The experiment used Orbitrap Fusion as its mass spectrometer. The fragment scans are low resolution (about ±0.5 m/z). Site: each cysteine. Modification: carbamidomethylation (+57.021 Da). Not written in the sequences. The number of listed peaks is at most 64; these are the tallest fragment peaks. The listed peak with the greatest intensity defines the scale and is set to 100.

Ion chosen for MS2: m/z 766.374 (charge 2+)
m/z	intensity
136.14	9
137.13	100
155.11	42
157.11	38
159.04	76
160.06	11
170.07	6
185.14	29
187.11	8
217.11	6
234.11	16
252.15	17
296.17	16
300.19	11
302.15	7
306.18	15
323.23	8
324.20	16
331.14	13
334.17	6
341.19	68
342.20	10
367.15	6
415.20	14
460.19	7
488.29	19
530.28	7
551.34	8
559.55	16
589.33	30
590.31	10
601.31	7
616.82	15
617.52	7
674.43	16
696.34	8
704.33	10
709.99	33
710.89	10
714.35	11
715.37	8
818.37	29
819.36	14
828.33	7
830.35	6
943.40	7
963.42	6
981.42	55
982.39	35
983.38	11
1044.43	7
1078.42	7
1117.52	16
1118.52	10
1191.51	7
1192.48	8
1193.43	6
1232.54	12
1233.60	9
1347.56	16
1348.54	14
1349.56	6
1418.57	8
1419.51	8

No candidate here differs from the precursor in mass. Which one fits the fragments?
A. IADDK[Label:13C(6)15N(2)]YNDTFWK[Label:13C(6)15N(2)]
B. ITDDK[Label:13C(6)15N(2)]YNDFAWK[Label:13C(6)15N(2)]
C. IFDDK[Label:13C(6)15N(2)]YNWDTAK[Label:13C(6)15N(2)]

A, which is IADDK[Label:13C(6)15N(2)]YNDTFWK[Label:13C(6)15N(2)].

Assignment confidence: confident
Marked peaks:
y1	155.11
y2	341.19
y3	488.29
y4	589.33
y5	704.33
y6	818.37
y7	981.42
y8	1117.52
y8++	559.55
y9	1232.54
y9++	616.82
y10	1347.56
y10++	674.43
y11	1418.57
y11++	709.99
b2	185.14
b3	300.19
b4	415.20
b5	551.34
b6	714.35
b7	828.33
b8	943.40
b9	1044.43
b10	1191.51
y1-H2O	137.13
y2-H2O	323.23
y2-NH3	324.20
y7-H2O	963.42
b6-H2O	696.34
a2	157.11
immonium Y	136.14
immonium W	159.04
y4 13C	590.31
y6 13C	819.36
y7 13C	982.39
y8 13C	1118.52
y9 13C	1233.60
y10 13C	1348.54
y11 13C	1419.51